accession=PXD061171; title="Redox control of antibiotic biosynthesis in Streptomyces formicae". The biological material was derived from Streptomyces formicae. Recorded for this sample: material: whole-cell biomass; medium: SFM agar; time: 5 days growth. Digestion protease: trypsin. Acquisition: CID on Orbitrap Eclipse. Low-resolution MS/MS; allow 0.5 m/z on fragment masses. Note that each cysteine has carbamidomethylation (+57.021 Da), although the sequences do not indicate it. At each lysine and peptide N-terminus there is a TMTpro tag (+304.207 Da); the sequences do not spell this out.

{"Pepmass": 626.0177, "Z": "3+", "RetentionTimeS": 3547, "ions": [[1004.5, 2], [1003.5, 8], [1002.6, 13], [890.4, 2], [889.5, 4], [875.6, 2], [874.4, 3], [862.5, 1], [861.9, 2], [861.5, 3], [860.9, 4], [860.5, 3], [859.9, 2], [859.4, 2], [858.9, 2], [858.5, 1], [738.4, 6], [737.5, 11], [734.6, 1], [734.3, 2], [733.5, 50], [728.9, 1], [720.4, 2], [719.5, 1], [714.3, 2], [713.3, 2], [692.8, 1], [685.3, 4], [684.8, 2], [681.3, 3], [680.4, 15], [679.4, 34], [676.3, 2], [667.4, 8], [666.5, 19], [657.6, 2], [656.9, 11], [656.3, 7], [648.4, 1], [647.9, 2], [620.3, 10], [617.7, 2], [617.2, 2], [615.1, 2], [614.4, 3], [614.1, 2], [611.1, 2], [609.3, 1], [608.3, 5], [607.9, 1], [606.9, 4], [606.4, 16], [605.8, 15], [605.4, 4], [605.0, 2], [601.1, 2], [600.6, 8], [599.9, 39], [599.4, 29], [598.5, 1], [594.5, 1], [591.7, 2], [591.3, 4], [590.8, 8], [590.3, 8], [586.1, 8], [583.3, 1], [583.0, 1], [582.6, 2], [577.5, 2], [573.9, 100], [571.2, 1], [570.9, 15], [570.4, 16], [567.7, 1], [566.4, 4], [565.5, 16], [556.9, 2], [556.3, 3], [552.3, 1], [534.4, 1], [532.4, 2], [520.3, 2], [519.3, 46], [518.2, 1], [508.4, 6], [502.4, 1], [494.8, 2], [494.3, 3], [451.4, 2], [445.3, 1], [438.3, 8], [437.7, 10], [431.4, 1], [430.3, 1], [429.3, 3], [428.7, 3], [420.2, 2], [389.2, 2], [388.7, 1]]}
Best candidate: DGSDPLLHATGGK (prob. 99%)
Modified residues: only the fixed ones
Explained intensity: 34%
Bonds covered: 8 of 12
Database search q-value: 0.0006
Taxon: Streptomyces formicae
Observed mass: 1875.031 Da
Residues whose order the peaks leave open: D1-D4, P5-L6
Explained peaks: 437.7 [y6++] | 451.4 [y1] | 494.3 [y7++] | 508.4 [y2] | 565.5 [y3] | 566.4 [y3 iso1] | 570.4 [b8++] | 599.4 [y9++] | 605.8 [b9++] | 620.3 [precursor-H2O+++] | 666.5 [y4] | 667.4 [y4 iso1] | 679.4 [b4] | 680.4 [b4 iso1] | 737.5 [y5] | 738.4 [y5 iso1] | 874.4 [y6] | 875.6 [y6 iso1] | 889.5 [b6] | 890.4 [b6 iso1] | 1002.6 [b7] | 1003.5 [b7 iso1]